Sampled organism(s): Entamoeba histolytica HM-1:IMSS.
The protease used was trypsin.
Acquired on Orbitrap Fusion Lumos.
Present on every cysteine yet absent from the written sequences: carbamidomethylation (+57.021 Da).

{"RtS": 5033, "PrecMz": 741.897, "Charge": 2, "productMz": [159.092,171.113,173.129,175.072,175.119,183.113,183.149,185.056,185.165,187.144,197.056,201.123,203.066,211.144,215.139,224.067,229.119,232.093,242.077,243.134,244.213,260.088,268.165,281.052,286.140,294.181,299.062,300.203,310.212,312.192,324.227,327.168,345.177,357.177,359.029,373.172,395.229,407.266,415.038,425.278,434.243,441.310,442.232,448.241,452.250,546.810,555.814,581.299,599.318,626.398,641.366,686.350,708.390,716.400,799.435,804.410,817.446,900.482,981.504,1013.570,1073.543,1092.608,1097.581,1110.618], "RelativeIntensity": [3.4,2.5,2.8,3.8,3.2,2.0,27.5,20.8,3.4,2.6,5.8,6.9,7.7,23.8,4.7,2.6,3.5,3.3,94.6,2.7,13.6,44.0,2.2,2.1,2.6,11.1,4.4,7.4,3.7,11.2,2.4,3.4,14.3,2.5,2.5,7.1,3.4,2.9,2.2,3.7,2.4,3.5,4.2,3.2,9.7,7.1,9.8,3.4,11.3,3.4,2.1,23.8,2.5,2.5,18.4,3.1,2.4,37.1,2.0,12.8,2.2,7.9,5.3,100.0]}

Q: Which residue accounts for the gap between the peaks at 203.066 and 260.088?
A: Spacing 57.022 -> glycine (G), residue mass 57.021.

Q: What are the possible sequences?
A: DSGLPLTLSFGTFK
Estimated probability: 0.99

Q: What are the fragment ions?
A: 171.113 [int. GL], 173.129 [int. LS-CO], 175.072 [a_2], 183.113 [int. LS-H2O], 183.149 [int. LP-CO], 185.056 [b_2-H2O], 187.144 [int. LT-CO], 201.123 [int. LS], 203.066 [b_2], 211.144 [int. LP], 215.139 [int. LT], 232.093 [a_3], 242.077 [b_3-H2O], 260.088 [b_3], 268.165 [int. GLP], 294.181 [y_2], 312.192 [int. PLT], 324.227 [int. LPL], 345.177 [a_4], 373.172 [b_4], 395.229 [y_3], 425.278 [int. LPLT], 434.243 [y_4-H2O], 442.232 [y_8-NH3++], 452.250 [y_4], 546.810 [y_10-H2O++], 555.814 [y_10++], 599.318 [y_5], 686.350 [y_6], 799.435 [y_7], 900.482 [y_8], 1013.570 [y_9], 1092.608 [y_10-H2O], 1110.618 [y_10]

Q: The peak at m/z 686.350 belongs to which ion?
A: What appears at m/z 686.350 is y_6, namely the last 6 residues (SFGTFK), charge 1+.

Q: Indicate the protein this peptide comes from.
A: Uncharacterized protein (EHI_104450, C4LZ56), residues 192 to 205.

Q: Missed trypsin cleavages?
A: Zero missed sites.